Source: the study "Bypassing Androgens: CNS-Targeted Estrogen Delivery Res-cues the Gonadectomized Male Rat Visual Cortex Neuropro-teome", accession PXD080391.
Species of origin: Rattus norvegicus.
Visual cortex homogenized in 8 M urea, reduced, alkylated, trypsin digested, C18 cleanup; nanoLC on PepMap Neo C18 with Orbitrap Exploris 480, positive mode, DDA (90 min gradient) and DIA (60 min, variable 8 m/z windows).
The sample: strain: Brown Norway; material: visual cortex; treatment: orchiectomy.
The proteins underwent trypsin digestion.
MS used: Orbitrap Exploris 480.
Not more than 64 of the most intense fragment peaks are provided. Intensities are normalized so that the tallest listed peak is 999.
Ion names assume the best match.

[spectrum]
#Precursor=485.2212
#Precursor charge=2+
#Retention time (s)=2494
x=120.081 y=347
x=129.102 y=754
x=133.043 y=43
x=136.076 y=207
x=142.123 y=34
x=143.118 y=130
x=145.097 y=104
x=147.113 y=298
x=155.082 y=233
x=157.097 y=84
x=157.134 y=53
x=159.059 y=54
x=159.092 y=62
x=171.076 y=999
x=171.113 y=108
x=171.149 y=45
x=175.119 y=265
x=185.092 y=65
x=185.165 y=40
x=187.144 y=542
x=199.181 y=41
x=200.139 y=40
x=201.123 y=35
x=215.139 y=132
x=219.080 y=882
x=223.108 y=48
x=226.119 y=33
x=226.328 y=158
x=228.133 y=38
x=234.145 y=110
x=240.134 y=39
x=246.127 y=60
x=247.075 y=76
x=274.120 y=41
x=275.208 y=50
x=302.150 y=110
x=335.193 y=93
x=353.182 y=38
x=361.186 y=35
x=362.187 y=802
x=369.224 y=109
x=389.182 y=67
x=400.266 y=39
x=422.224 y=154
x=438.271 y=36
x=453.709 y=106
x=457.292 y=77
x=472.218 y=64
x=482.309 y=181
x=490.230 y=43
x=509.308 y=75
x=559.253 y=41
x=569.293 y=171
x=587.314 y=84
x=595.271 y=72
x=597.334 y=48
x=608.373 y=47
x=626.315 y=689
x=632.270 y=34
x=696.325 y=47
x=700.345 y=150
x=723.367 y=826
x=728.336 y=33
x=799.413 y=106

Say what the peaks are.
147.113,y1+
234.145,y2+
335.193,y3+
422.224,y4+
569.293,y5+
626.315,y6+
723.367,y7+
362.187,y7++
247.075,b2+
129.102,y1-H2O+
353.182,y7-H2O++
219.080,a2+
155.082,int. PG
302.150,int. PGF
389.182,int. PGFS
490.230,int. PGFST
120.081,imm F

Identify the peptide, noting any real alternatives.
{"DMPGFSTSK": "confident, 99%"}